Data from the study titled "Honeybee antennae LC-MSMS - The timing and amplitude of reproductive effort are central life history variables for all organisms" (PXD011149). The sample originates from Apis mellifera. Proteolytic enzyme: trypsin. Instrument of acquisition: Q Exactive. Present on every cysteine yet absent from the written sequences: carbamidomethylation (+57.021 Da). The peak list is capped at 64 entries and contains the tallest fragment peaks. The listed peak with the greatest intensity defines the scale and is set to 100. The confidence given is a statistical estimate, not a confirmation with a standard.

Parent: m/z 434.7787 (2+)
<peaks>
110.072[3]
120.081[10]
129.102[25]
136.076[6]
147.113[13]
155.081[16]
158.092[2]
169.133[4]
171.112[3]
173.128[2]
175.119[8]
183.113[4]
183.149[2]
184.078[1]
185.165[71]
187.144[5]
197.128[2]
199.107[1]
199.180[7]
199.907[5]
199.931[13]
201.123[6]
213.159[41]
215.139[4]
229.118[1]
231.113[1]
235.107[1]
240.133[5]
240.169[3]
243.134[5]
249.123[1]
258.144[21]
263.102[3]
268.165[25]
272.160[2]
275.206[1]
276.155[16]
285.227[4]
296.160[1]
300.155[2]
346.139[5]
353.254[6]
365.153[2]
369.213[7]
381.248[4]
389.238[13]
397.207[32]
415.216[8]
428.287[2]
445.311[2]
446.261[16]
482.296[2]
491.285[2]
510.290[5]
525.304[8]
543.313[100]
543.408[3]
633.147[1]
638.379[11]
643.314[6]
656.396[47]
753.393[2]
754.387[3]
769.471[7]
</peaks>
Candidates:
1. VLLPGLEK, high
Modified residues: none | Chemical formula: C41H73N9O11 | Precursor error: -0.1 ppm | Neutral mass: 867.543 Da
Ion assignments:
- y1-H2O, 129.10
- y1, 147.11
- int(PG), 155.08
- int(GL), 171.11
- a2, 185.17
- b2, 213.16
- int(LE-CO), 215.14
- int(LE), 243.13
- y2-H2O, 258.14
- int(LPG), 268.17
- y5 2+, 272.16
- y2, 276.16
- int(GLE), 300.16
- int(LLPG), 381.25
- y3, 389.24
- int(PGLE), 397.21
- y4, 446.26
- y5-H2O, 525.30
- y5, 543.31
- y6, 656.40